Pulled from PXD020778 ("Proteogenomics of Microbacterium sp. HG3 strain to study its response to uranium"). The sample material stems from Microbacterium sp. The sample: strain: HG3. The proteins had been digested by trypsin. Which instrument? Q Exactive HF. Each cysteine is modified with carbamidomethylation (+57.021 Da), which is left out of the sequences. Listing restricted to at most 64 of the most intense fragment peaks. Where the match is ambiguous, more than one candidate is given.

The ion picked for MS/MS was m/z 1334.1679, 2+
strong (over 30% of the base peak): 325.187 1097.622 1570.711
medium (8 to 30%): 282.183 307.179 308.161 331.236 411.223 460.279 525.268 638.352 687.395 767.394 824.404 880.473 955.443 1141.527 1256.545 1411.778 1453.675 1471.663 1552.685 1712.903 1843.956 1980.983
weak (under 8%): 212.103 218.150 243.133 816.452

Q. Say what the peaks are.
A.
- 218.150: y2 +AK
- 331.236: y3 +I
- 460.279: y4 +E
- 687.395: y6 +NI
- 816.452: y7 +E
- 1097.622: y10 +PLA
- 1411.778: y14
- 1712.903: y16 +WD
- 1980.983: y18 +HM
- 212.103: b2 +NP
- 325.187: b3 +I
- 824.404: b7
- 955.443: b8 +M
- 1141.527: b9 +W
- 1256.545: b10 +D
- 1471.663: b13 +GSA
- 1570.711: b14 +V
- 307.179: b3-H2O
- 308.161: b3-NH3
- 1552.685: b14-H2O
- 243.133: internal IE
- 282.183: internal PLA
- 411.223: internal PLAE
- 525.268: internal PLAEN
- 638.352: internal PLAENI

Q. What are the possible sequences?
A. NPIFQSHMWDGSAVPLAENIEIAK, probability 99%